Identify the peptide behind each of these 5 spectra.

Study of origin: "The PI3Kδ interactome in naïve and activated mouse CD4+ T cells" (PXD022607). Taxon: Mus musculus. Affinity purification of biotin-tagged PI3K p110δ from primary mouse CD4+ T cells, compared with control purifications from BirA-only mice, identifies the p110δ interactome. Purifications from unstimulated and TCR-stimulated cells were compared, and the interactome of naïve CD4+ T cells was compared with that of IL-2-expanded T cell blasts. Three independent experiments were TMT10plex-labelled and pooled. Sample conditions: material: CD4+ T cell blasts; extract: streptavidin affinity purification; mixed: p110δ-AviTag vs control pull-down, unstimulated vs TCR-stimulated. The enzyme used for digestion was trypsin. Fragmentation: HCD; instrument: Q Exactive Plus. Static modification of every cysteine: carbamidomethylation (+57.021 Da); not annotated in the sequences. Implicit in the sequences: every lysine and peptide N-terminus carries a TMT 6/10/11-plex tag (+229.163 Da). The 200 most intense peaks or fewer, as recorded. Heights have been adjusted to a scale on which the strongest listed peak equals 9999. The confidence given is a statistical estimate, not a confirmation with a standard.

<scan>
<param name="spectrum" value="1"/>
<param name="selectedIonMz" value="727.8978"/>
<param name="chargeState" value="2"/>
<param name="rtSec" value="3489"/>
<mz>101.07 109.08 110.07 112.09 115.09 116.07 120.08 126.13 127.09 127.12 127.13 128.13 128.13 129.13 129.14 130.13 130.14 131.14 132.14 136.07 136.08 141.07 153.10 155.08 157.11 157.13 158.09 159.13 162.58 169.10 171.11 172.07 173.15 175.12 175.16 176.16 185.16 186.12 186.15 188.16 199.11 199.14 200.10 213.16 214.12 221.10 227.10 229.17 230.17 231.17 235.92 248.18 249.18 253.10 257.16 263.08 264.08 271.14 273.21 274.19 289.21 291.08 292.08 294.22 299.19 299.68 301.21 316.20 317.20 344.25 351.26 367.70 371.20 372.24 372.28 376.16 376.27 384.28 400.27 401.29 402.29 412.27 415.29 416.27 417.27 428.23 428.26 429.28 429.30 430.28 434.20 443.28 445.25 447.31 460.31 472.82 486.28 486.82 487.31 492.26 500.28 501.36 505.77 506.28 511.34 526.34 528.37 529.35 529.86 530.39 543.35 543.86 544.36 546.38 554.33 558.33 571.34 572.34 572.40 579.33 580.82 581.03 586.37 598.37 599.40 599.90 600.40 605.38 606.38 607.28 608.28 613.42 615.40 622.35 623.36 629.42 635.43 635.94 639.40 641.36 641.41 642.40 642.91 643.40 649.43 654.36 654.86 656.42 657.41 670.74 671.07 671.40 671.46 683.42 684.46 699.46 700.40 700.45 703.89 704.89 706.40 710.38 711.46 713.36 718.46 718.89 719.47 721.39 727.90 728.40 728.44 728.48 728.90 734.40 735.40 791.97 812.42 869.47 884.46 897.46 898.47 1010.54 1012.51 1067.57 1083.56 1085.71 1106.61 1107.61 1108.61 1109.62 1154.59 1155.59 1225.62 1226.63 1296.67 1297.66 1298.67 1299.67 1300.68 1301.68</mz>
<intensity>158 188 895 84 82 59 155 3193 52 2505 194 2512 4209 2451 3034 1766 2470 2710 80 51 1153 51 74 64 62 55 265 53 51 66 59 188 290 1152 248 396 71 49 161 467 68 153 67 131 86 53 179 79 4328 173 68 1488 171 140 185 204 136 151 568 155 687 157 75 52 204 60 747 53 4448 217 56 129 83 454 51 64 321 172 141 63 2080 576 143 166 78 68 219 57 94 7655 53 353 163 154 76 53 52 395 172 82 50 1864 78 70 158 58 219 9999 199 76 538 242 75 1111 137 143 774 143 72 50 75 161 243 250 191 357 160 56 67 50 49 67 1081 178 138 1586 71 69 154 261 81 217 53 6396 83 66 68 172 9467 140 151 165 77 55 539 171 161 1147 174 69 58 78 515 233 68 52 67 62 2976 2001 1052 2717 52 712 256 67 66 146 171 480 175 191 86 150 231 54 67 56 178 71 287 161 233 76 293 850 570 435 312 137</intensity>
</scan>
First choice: AAAQYYLGNVR
Match confidence: 0.90
Protein match: Tetratricopeptide repeat protein 4 (Ttc4, Q8R3H9) | Organism: Mus musculus
Fragment assignments: 230.17: cleaved tag, 128.13: tag reporter, 126.13: tag reporter, 129.14: tag reporter, 727.90: parent 2+, 131.14: tag reporter, 128.13: tag reporter, 127.12: tag reporter, 130.14: tag reporter, 129.13: tag reporter, 728.40: parent 2+ isotope, 130.13: tag reporter, 136.08: Y immonium, 175.12: y1, 571.34: b4, 301.21: b1, 734.40: b5, 273.21: a1, 897.46: b6, 372.24: b2, 443.28: b3, 1154.59: y10, 158.09: y1-NH3, 735.40: b5 isotope, 1083.56: y9, 344.25: a2, 127.13: tag reporter, 1010.54: b7, 257.16: y2-NH3, 898.47: b6 isotope, 231.17: cleaved tag isotope, 884.46: y7, 445.25: y4, 1155.59: y10 isotope, 101.07: Q immonium, 274.19: y2, 1067.57: b8, 869.47: a6, 415.29: a3, 558.33: y5, 572.34: b4 isotope, 1012.51: y8, 112.09: R-NH3 immonium, 371.20: y3-NH3, 132.14: tag reporter isotope, 428.23: y4-NH3, 157.11: y1-H2O, 721.39: y6, 706.40: a5, 728.90: parent 2+ 2nd isotope

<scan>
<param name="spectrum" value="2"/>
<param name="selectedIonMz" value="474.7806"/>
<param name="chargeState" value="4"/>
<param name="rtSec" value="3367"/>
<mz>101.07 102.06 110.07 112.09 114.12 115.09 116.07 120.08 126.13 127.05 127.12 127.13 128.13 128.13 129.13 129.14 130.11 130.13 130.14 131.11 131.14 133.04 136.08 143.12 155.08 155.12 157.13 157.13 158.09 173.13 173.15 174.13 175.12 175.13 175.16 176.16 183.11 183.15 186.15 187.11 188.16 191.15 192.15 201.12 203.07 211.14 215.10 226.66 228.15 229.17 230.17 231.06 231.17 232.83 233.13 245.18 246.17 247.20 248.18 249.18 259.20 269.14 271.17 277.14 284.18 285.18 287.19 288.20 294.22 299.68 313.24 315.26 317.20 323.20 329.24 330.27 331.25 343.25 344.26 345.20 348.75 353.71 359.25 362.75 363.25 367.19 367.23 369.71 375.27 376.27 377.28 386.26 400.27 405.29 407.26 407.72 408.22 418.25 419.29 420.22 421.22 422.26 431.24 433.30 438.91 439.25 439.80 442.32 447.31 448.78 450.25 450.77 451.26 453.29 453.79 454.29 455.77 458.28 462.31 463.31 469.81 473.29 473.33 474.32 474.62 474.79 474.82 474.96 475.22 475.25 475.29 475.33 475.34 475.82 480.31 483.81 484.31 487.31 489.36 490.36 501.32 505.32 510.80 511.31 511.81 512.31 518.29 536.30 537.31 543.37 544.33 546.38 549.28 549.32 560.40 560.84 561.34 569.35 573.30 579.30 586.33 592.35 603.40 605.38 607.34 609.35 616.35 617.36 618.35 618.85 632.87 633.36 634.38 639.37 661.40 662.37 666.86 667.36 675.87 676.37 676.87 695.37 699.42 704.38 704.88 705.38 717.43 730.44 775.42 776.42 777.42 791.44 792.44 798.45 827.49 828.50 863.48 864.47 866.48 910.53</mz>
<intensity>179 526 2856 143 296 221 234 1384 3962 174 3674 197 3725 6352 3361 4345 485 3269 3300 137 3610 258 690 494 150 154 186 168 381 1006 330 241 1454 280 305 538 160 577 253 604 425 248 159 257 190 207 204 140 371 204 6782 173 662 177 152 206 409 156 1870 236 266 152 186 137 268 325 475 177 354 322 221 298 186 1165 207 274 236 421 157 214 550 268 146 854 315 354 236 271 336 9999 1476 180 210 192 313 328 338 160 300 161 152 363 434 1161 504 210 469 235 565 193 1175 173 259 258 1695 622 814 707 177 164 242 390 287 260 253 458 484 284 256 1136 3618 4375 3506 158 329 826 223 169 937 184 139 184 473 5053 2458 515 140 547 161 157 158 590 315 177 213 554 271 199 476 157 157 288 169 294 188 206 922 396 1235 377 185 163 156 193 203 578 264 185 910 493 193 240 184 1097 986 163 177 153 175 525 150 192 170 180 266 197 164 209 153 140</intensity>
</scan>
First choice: GYVKDVDDGLK
Match confidence: 0.99
Protein match: Acetyl-CoA carboxylase 1 (Acaca, Q5SWU9) | Organism: Mus musculus
Fragment assignments: 376.27: y1, 230.17: cleaved tag, 128.13: tag reporter, 511.31: b5 2+, 129.14: tag reporter, 126.13: tag reporter, 128.13: tag reporter, 127.12: tag reporter, 131.14: tag reporter, 129.13: tag reporter, 130.14: tag reporter, 130.13: tag reporter, 511.81: b5 2+ isotope, 453.79: b4 2+, 377.28: y1 isotope, 618.35: b7 2+, 450.25: b2, 704.38: b9 2+, 704.88: b9 2+ isotope, 489.36: y2, 675.87: b8 2+, 136.08: Y immonium, 231.17: cleaved tag isotope, 454.29: b4 2+ isotope, 546.38: y3, 560.84: b6 2+, 512.31: b5 2+ 2nd isotope, 676.37: b8 2+ isotope, 287.19: b1, 618.85: b7 2+ isotope, 422.26: a2, 561.34: b6 2+ isotope, 259.20: a1, 666.86: b8-H2O 2+, 451.26: b2 isotope, 695.37: b9-H2O 2+, 245.18: y2 2+, 609.35: b7-H2O 2+, 661.40: y4, 127.13: tag reporter, 676.87: b8 2+ 2nd isotope, 667.36: b8-H2O 2+ isotope, 490.36: y2 isotope, 549.32: b3, 705.38: b9 2+ 2nd isotope, 359.25: y1-NH3

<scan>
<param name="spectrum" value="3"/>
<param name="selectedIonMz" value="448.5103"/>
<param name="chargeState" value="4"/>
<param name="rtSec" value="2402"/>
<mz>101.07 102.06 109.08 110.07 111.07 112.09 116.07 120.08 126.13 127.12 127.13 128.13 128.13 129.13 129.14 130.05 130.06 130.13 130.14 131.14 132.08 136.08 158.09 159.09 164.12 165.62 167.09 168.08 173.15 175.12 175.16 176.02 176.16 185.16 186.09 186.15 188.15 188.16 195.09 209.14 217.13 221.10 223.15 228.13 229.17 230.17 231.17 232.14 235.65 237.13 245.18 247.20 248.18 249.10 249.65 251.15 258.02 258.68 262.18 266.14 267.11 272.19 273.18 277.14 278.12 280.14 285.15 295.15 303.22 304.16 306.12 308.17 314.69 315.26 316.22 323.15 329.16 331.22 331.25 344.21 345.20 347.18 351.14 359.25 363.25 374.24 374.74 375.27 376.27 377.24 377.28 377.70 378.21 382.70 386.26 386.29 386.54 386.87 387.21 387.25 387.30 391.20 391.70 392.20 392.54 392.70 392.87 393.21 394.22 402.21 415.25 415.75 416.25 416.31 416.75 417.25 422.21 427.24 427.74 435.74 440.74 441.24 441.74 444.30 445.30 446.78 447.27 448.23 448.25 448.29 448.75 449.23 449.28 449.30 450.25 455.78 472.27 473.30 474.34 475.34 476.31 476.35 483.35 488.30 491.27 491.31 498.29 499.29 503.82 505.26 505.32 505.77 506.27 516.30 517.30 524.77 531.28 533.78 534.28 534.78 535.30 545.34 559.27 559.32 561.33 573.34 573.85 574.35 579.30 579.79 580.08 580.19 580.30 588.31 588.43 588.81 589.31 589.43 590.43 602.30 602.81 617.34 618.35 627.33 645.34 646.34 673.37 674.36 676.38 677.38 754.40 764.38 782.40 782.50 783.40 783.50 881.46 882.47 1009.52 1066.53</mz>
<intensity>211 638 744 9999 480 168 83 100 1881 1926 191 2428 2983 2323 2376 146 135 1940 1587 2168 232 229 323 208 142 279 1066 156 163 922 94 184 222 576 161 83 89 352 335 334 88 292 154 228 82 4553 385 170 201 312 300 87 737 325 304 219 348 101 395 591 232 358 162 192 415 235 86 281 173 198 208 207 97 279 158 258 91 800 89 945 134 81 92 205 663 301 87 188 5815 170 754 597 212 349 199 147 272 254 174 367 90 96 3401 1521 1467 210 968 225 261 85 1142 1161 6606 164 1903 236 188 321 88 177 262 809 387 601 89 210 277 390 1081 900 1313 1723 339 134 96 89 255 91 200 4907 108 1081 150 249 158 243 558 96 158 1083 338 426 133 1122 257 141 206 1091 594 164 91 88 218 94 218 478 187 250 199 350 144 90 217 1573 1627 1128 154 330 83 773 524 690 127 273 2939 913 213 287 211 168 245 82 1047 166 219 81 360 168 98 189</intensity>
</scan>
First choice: NATEHVQGHLVK
Match confidence: 0.99
Protein match: Beta-adrenergic receptor kinase 1 (Grk2, Q99MK8) | Organism: Mus musculus
Fragment assignments: 110.07: H immonium, 376.27: y1, 475.34: y2, 230.17: cleaved tag, 391.70: b5 2+, 128.13: tag reporter, 645.34: b4, 128.13: tag reporter, 129.14: tag reporter, 129.13: tag reporter, 131.14: tag reporter, 130.13: tag reporter, 127.12: tag reporter, 126.13: tag reporter, 588.43: y3, 130.14: tag reporter, 392.20: b5 2+ isotope, 415.25: b2, 516.30: b3, 533.78: b8 2+, 505.26: b7 2+, 476.35: y2 isotope, 167.09: internal-GH-CO, 782.40: b5, 344.21: b1, 646.34: b4 isotope, 441.24: b6 2+, 602.30: b9 2+, 377.28: y1 isotope, 617.34: a4, 363.25: y4 2+, 102.06: E immonium, 534.28: b8 2+ isotope, 498.29: b3-H2O, 602.81: b9 2+ isotope, 111.07: H immonium isotope, 505.77: b7 2+ isotope, 441.74: b6 2+ isotope, 231.17: cleaved tag isotope, 387.25: a2, 881.46: b6, 382.70: b5-H2O 2+, 505.32: y7 2+, 195.09: internal-GH, 209.14: internal-HV-CO, 589.43: y3 isotope, 249.10: internal-EH-H2O, 158.09: internal-QG-CO, 237.13: internal-HV, 627.33: b4-H2O, 323.15: internal-QGH, 517.30: b3 isotope, 488.30: a3, 754.40: a5, 267.11: internal-EH, 228.13: internal-VQ, 251.15: internal-HL, 783.40: b5 isotope, 101.07: Q immonium, 392.70: b5 2+ 2nd isotope, 308.17: internal-GHL, 359.25: y1-NH3, 127.13: tag reporter, 1066.53: b8, 422.21: internal-HVQG, 882.47: b6 isotope, 782.50: y5, 534.78: b8 2+ 2nd isotope, 186.09: internal-QG, 316.22: a1, 223.15: internal-HL-CO, 524.77: b8-H2O 2+, 506.27: b7 2+ 2nd isotope, 618.35: a4 isotope, 1009.52: b7, 499.29: b3-H2O isotope, 455.78: y6 2+, 285.15: internal-VQG, 590.43: y3 2nd isotope, 764.38: b5-H2O, 783.50: y5 isotope

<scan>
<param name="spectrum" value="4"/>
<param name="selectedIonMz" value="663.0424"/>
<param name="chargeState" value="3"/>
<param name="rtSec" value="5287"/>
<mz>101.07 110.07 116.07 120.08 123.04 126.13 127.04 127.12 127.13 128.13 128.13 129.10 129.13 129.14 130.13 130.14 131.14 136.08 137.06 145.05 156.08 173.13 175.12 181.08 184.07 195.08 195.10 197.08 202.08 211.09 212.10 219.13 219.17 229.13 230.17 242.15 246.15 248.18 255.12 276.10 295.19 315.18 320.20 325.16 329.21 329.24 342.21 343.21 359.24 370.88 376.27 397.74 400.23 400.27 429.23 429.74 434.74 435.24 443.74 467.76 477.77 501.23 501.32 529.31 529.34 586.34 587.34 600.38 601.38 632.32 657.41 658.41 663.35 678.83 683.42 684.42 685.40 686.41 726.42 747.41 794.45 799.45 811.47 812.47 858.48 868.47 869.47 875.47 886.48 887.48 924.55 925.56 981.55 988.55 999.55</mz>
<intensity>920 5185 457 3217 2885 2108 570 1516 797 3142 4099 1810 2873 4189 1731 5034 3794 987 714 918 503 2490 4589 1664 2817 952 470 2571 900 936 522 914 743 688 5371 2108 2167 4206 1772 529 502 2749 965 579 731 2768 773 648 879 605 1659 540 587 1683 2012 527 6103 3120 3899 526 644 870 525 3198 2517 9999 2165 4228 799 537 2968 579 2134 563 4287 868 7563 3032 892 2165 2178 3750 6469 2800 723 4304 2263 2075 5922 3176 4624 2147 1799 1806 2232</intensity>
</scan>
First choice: VAEGVNSLLQM(ox)AGLLAR
Match confidence: 0.99
Protein match: Replication factor C subunit 2 (Rfc2, Q9WUK4) | Organism: Mus musculus
Fragment assignments: 586.34: b4, 685.40: b5, 811.47: y8-CH4SO, 886.48: b7, 230.17: cleaved tag, 130.14: tag reporter, 924.55: y9-CH4SO, 175.12: y1, 868.47: b7-H2O, 683.42: y7-CH4SO, 600.38: y6, 129.14: tag reporter, 128.13: tag reporter, 131.14: tag reporter, 799.45: b6, 529.31: b3, 887.48: b7 isotope, 128.13: tag reporter, 686.41: b5 isotope, 657.41: a5, 129.13: tag reporter, 184.07: internal-NS-H2O, 812.47: y8-CH4SO isotope, 329.24: b1, 529.34: y5, 869.47: b7-H2O isotope, 999.55: b8, 246.15: y2, 587.34: b4 isotope, 747.41: y7, 925.56: y9-CH4SO isotope, 126.13: tag reporter, 242.15: internal-LQ, 875.47: y8, 988.55: y9, 981.55: b8-H2O, 130.13: tag reporter, 400.27: b2, 127.12: tag reporter, 101.07: Q immonium, 202.08: internal-NS, 359.24: y3, 684.42: y7-CH4SO isotope, 601.38: y6 isotope, 127.13: tag reporter, 342.21: y3-NH3, 858.48: a7, 229.13: y2-NH3, 658.41: a5 isotope, 276.10: internal-QM(ox), 501.32: a3

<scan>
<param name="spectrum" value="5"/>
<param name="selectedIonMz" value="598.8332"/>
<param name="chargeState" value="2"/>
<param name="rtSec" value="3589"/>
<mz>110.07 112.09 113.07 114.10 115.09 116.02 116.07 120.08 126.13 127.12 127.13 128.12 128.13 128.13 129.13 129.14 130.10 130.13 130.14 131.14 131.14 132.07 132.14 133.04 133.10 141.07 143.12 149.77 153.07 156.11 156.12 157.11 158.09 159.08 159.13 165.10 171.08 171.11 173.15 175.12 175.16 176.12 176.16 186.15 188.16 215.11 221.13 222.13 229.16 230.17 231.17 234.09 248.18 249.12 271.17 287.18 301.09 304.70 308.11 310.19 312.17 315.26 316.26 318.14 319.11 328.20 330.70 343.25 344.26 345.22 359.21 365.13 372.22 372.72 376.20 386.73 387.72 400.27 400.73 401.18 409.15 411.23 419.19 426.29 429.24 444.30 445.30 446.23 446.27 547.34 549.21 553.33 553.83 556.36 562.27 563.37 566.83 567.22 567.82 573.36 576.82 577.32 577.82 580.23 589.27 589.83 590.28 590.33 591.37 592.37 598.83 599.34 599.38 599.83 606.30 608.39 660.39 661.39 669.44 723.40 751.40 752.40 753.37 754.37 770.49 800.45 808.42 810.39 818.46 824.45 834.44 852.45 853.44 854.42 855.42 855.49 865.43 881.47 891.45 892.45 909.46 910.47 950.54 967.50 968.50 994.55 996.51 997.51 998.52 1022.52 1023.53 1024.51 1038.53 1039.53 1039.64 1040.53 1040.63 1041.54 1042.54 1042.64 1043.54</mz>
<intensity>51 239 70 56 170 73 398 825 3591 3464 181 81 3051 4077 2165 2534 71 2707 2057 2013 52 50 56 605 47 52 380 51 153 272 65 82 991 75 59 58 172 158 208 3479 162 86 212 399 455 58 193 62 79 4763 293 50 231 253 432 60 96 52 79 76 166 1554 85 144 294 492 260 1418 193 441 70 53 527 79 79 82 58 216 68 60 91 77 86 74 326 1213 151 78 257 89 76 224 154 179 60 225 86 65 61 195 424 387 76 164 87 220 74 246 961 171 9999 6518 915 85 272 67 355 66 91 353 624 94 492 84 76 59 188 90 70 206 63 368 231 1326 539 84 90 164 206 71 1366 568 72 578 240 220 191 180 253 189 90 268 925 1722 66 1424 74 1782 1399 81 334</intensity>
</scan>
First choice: ITFCTGIR
Match confidence: 0.99
Protein match: 26S proteasome non-ATPase regulatory subunit 4 (Psmd4, O35226) | Organism: Mus musculus
Fragment assignments: 598.83: parent 2+, 599.34: parent 2+ isotope, 230.17: cleaved tag, 128.13: tag reporter, 126.13: tag reporter, 175.12: y1, 127.12: tag reporter, 128.13: tag reporter, 130.13: tag reporter, 129.14: tag reporter, 129.13: tag reporter, 130.14: tag reporter, 131.14: tag reporter, 315.26: a1, 343.25: b1, 909.46: b6, 854.42: y7, 444.30: b2, 158.09: y1-NH3, 591.37: b3, 120.08: F immonium, 751.40: b4, 133.04: C(cam) immonium, 910.47: b6 isotope, 855.42: y7 isotope, 328.20: y3-NH3, 753.37: y6, 345.22: y3, 271.17: y2-NH3, 143.12: internal-GI-CO, 852.45: b5, 723.40: a4, 429.24: y4-NH3, 319.11: internal-CTG, 231.17: cleaved tag isotope, 606.30: y5, 446.27: y4, 249.12: internal-TF, 590.33: parent-H2O 2+ isotope, 112.09: R-NH3 immonium, 853.44: b5 isotope, 563.37: a3, 589.83: parent-H2O 2+, 824.45: a5, 891.45: b6-H2O, 573.36: b3-H2O, 344.26: b1 isotope, 221.13: internal-TF-CO, 127.13: tag reporter, 592.37: b3 isotope, 881.47: a6, 171.11: internal-GI, 445.30: b2 isotope, 301.09: internal-CTG-H2O, 752.40: b4 isotope, 409.15: internal-TFC, 589.27: y5-NH3, 176.12: y1 isotope, 316.26: a1 isotope, 599.83: parent 2+ 2nd isotope, 754.37: y6 isotope, 157.11: y1-H2O, 128.12: tag reporter, 308.11: internal-FC, 159.08: internal-TG, 426.29: b2-H2O, 834.44: b5-H2O, 222.13: internal-TF-CO isotope, 132.14: tag reporter isotope, 141.07: internal-TG-H2O, 131.14: tag reporter